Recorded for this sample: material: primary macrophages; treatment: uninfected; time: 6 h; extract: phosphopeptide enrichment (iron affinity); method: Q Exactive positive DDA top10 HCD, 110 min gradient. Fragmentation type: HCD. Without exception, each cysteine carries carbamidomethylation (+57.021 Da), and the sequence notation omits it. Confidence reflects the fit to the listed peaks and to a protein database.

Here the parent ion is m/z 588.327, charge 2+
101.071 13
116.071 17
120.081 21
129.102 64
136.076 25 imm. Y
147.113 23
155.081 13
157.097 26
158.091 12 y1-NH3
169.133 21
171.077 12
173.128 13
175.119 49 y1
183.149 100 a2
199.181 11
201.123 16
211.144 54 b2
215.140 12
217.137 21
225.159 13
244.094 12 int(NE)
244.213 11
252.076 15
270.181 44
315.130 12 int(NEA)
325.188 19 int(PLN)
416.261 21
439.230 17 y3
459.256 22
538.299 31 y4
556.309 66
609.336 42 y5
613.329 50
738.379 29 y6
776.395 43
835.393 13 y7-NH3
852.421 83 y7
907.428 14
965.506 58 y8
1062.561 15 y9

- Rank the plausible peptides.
  LPLNEAVYTR [99%]

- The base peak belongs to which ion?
  m/z 183.149, ion a2, the first 2 residues (LP), charge 1+, minus CO.

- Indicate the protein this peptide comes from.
  Long-chain fatty acid transport protein 1 (SLC27A1, Q6PCB7), residues 629 to 638.

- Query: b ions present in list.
  b2.

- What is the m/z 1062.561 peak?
  The ion y9 gives the peak at m/z 1062.561; it corresponds to the last 9 residues (PLNEAVYTR), charge 1+.